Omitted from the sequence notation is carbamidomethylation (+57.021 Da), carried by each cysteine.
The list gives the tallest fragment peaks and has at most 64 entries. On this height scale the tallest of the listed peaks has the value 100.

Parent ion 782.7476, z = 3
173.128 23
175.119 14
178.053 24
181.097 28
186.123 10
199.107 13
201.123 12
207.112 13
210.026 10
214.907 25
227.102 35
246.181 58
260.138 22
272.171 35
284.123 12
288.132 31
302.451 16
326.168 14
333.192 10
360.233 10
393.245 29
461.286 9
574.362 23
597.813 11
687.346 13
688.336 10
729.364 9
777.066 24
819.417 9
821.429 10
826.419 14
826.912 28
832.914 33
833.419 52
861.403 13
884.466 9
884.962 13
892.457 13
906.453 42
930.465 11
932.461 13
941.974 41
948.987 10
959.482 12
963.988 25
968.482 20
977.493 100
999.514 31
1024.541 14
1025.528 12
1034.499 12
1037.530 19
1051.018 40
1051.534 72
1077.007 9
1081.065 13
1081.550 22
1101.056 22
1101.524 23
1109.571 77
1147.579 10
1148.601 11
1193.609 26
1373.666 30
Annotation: 246.181 y2 | 393.245 y3 | 1024.541 y10 | 884.962 y16(2+) | 948.987 y17(2+) | 999.514 y18(2+) | 1081.065 y19(2+) | 1109.571 y20(2+) | 186.123 b2 | 819.417 b7 | 1037.530 b9 | 832.914 b15(2+) | 906.453 b16(2+) | 941.974 b17(2+) | 977.493 b18(2+) | 1051.018 b19(2+) | 333.192 y6-17(2+) | 1101.056 y20-17(2+) | 688.336 b6-18 | 968.482 b18-18(2+) | 777.066 prec-17(3+) | 199.107 Q[+0.9840]P-28 internal | 227.102 Q[+0.9840]P internal | 833.419 b15(2+) isotope
Candidates, best first:
  KGYTQQLAFRQ[+0.9840]PSSAFAAFVK (prob. 60%)
  KGYTQ[+0.9840]QLAFRQPSSAFAAFVK (prob. 15%)
  KGYTQQ[+0.9840]LAFRQPSSAFAAFVK (prob. 15%)
Source protein: Complement C3 (C3, P01024)
Protein positions: 1051-1071
Taxon: Homo sapiens
Precursor neutral mass: 2345.221 Da

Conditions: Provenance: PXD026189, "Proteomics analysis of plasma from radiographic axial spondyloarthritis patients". The biological source of the sample is Homo sapiens. Sample conditions: material: depleted plasma; treatment: adalimumab; clinical group: axial spondyloarthritis, non-responder. Digestion of the proteins employed trypsin. Instrument: Q Exactive HF.